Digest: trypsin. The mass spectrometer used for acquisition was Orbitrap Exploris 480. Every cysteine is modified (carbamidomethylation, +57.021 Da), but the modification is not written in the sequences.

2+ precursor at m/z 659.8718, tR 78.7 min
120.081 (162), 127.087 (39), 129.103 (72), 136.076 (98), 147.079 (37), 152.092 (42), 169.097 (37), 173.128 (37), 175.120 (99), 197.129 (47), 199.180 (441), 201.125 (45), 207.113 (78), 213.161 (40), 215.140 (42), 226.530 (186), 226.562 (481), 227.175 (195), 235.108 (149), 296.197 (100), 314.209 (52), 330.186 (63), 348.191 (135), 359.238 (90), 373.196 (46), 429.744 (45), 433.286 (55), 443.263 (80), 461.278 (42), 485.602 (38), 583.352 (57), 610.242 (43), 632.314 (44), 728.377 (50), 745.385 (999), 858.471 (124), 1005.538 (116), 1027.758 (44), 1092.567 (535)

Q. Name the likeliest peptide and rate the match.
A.
1) LISFLPSSDALR (prob. 99%)

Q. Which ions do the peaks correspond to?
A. 120.081 -> immonium F, 173.128 -> IS-CO internal, 175.120 -> y1, 199.180 -> a2, 201.125 -> IS internal, 207.113 -> SF-CO internal, 227.175 -> b2, 235.108 -> SF internal, 296.197 -> b3-H2O, 314.209 -> b3, 348.191 -> ISF internal, 359.238 -> y3, 373.196 -> y7²⁺, 429.744 -> y8²⁺, 443.263 -> b4-H2O, 461.278 -> b4, 745.385 -> y7, 858.471 -> y8, 1005.538 -> y9, 1092.567 -> y10

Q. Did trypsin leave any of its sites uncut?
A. There are none.